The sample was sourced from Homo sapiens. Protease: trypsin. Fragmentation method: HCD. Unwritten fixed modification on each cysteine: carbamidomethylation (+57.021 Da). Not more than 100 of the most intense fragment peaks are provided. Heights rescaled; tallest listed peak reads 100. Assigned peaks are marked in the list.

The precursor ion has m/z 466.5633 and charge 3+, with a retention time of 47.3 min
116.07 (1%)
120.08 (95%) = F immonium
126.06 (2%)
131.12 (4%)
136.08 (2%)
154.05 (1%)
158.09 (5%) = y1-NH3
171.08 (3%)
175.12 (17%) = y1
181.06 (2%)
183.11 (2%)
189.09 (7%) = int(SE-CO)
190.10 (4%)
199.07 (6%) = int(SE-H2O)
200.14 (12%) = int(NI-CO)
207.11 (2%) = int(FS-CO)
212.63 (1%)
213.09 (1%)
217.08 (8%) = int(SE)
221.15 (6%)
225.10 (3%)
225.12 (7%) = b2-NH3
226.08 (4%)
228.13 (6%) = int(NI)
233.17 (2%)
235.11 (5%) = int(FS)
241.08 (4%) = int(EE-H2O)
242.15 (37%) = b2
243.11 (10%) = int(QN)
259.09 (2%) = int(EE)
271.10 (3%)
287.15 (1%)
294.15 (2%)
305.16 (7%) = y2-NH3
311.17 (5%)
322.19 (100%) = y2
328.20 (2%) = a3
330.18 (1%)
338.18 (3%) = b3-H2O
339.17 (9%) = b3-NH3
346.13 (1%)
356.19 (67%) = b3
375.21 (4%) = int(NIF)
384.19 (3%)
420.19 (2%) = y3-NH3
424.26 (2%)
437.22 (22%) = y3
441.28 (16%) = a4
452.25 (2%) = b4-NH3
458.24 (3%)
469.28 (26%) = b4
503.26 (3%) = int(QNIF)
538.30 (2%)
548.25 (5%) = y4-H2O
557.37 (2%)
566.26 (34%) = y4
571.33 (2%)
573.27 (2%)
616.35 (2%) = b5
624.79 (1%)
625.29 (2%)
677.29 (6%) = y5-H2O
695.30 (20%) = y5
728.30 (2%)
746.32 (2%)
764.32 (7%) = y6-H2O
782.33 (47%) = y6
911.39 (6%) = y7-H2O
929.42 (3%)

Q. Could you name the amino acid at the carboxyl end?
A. Arginine (R).

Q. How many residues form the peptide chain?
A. 11 residues long.

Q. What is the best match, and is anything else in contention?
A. IQNIFSEEDFR (almost certain, 99%)

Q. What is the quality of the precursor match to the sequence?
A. The calculated value is m/z 466.5614, and the resulting error is +4.1 ppm.